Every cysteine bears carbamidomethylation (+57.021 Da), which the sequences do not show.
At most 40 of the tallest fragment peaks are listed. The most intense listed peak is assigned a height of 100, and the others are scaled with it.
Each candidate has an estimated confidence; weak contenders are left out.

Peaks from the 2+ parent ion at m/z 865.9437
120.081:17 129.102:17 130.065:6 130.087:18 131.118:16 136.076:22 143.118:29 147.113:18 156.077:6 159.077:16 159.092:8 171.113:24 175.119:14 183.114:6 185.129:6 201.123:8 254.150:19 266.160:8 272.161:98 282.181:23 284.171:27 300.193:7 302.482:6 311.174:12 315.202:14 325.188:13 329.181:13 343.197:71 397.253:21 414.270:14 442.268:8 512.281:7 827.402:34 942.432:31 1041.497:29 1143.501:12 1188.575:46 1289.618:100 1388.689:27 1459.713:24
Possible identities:
* TGIAVTFVDWEDLHK, 99%
Chemical formula: C80H119N19O24
Monoisotopic mass: 1729.8675 Da
Matched intensity: 85%
Neutral mass: 1729.873 Da
Annotation: 120.081 (imm F) | 129.102 (y1-H2O+) | 130.087 (y1-NH3+) | 143.118 (int GI-CO) | 147.113 (y1+) | 159.077 (b2+) | 159.092 (imm W) | 171.113 (int GI) | 183.114 (int VT-H2O) | 185.129 (int IA) | 201.123 (int VT) | 254.150 (b3-H2O+) | 266.160 (y2-H2O+) | 272.161 (b3+) | 284.171 (y2+) | 315.202 (a4+) | 325.188 (b4-H2O+) | 343.197 (b4+) | 397.253 (y3+) | 414.270 (a5+) | 442.268 (b5+) | 512.281 (y4+) | 827.402 (y6+) | 942.432 (y7+) | 1041.497 (y8+) | 1188.575 (y9+) | 1289.618 (y10+) | 1388.689 (y11+) | 1459.713 (y12+)

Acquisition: The sample originates from Microbacterium sp. Experimental condition: strain: HG3. Digestion enzyme: trypsin. Source instrument: Q Exactive HF.